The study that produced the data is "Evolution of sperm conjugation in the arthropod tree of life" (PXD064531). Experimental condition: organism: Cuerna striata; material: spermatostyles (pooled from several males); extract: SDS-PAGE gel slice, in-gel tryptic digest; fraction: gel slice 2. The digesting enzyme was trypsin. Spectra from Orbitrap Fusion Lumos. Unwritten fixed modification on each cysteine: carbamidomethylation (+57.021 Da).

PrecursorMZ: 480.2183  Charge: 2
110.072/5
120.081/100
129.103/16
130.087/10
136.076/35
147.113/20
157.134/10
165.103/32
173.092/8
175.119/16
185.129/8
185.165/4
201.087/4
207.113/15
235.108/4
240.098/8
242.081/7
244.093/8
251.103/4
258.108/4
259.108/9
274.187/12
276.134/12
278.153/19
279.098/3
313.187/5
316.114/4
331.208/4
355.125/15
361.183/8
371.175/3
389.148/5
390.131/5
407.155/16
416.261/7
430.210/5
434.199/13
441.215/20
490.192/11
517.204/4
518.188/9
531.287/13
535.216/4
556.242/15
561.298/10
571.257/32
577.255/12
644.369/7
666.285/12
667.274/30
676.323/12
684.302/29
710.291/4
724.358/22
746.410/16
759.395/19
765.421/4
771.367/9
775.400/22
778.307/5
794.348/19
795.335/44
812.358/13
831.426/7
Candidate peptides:
1. FQQDYMK [near certain]
Modifications: none; Formula: C43H62N10O13S; Calculated monoisotopic mass: 958.4219 Da; Error: +0.2 ppm; Share of listed intensity explained: 51%; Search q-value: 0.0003; Protein match: Fibrous sheath-interacting protein 2 (g.27574, A0A1B6EJS3); Precursor neutral mass: 958.422 Da
Fragment matches: {"imm. F": 120.081, "y1-H2O": 129.103, "y1-NH3": 130.087, "imm. Y": 136.076, "y1": 147.113, "internal QD": 244.093, "internal DY-CO": 251.103, "b2-NH3": 259.108, "b2": 276.134, "y2": 278.153, "internal DY": 279.098, "internal QDY": 407.155, "y3": 441.215, "internal QQDY": 535.216, "y4": 556.242, "y5-H2O": 666.285, "y5-NH3": 667.274, "y5": 684.302, "y6-H2O": 794.348, "y6-NH3": 795.335, "y6": 812.358}